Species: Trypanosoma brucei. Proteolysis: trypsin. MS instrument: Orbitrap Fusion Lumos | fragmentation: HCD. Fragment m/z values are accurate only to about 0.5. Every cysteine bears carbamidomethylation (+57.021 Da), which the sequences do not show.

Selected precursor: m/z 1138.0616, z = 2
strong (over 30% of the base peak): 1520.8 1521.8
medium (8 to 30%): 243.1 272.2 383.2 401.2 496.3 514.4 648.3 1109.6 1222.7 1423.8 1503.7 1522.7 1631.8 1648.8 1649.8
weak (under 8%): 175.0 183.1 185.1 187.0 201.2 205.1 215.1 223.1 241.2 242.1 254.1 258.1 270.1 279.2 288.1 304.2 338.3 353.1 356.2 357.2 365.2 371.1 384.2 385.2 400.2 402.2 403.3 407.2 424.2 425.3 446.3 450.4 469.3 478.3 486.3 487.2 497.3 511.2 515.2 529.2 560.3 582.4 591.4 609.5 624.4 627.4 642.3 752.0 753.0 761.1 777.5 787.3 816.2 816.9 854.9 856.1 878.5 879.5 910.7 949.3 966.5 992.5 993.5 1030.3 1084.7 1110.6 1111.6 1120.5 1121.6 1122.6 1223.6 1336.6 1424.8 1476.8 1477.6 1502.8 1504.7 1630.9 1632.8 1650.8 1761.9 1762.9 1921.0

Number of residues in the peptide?
Peptide length = 21 residues.

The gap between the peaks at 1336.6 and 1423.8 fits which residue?
Difference 87.2, in line with serine (S) (residue mass 87.0).

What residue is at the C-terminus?
Arginine, symbol R.

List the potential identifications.
ELISALQPSNTENTEGSTVER
Posterior probability: 99%
Alternative assignments: nothing close

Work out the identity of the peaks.
y1 at 175.0 | a2 at 215.1 | b2 at 243.1 | y2 at 304.2 | b3-H2O at 338.3 | b3 at 356.2 | y3-H2O at 385.2 | b4-H2O at 425.3 | b5-H2O at 496.3 | b5-H2O isotope at 497.3 | b5 at 514.4 | b5 isotope at 515.2 | y5 at 591.4 | b6-H2O at 609.5 | b6 at 627.4 | y6 at 648.3 | y14^2 at 761.1 | y7 at 777.5 | y8 at 878.5 | y8 isotope at 879.5 | y9 at 992.5 | y11 at 1222.7 | y11 isotope at 1223.6 | y12 at 1336.6 | y13 at 1423.8 | y13 isotope at 1424.8 | y14-H2O at 1502.8 | y14-NH3 at 1503.7 | y14-NH3 isotope at 1504.7 | y14 at 1520.8 | y14 isotope at 1521.8 | y15-H2O at 1630.9 | y15-NH3 at 1631.8 | y15-NH3 isotope at 1632.8 | y15 at 1648.8 | y15 isotope at 1649.8 | y16 at 1761.9 | y16 isotope at 1762.9

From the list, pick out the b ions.
b2, b3, b5 and b6.

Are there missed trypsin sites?
Zero.

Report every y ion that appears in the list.
y1, y2, y5, y6, y7, y8, y9, y11, y12, y13, y14, y15 and y16.